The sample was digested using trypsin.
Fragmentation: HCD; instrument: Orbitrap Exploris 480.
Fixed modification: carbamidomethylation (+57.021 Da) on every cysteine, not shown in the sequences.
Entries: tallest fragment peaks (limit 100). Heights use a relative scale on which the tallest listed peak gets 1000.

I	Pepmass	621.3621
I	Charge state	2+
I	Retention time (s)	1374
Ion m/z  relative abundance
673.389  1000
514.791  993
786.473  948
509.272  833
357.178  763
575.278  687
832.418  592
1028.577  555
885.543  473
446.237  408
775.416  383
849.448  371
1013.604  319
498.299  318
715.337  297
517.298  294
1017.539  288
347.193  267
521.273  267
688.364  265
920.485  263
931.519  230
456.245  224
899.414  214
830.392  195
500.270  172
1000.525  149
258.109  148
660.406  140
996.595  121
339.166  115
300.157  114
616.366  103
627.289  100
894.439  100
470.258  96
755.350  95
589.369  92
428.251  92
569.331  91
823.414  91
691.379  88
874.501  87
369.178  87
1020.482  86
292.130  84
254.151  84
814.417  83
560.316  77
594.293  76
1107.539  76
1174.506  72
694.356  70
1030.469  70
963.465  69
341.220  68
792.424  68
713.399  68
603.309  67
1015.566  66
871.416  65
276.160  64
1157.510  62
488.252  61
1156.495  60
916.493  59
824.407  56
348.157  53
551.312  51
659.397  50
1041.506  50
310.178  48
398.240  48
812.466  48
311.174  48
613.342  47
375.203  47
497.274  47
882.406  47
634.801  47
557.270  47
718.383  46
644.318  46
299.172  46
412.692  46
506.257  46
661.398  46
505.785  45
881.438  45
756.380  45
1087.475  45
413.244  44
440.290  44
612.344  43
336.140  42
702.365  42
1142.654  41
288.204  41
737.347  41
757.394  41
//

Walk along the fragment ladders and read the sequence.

With a charge of 2+, the precursor at m/z 621.3621 amounts to 1240.710 Da as a neutral molecule.

Take water plus a proton (19.018) as the start and read the y series from the C-terminus:
y2 276.160: +257.142 = a mass that would fit E + K, or R + T
y3 347.193: +71.033 = A
y5 517.298: +170.105 = a mass that would fit A + V, or G + L/I
y6 616.366: +99.068 = V
y7 673.389: +57.023 = G
y8 786.473: +113.084 = L/I
y9 885.543: +99.070 = V
y10 1013.604: +128.061 = Q
y11 1142.654: +129.050 = E
Remaining mass between the last y ion and MH+: 99.06 = V

We read the b series from the N-terminus, starting from a proton (1.007):
b? 357.178: +356.171 = a stretch of undetermined residues
b? 456.245: +99.067 = V
b? 569.331: +113.086 = L/I

These steps get as far as VEQVLGV{170.105}A{257.142}, leaving the gaps open. Mass does not tell L from I, so L stands for either.

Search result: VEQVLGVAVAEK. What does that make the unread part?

AV weighs 170.106, for the gap of 170.105.
EK weighs 257.138, for the gap of 257.142.
Peptide mass: 1240.703 Da (calculated).

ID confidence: strong, 90%
Identified fragments:
m/z 276.160: y2
m/z 347.193: y3
m/z 517.298: y5
m/z 616.366: y6
m/z 673.389: y7
m/z 786.473: y8
m/z 885.543: y9
m/z 1013.604: y10
m/z 1142.654: y11
m/z 357.178: b3
m/z 456.245: b4
m/z 569.331: b5
m/z 428.251: y4-18
m/z 500.270: y5-17
m/z 498.299: y10-18^2
m/z 339.166: b3-18
m/z 300.157: internal VAE
m/z 341.220: internal QVL
m/z 398.240: internal QVLG
m/z 470.258: internal EQVL
Probably mixed in: KMGFYQSGMGSLEAEAR/3 at m/z 621.29, with y4 446.237, y5 575.278, y6 688.364, y8 832.418, b8 899.414, y9 963.465, y10 1020.482, b10 1087.475, b11 1174.506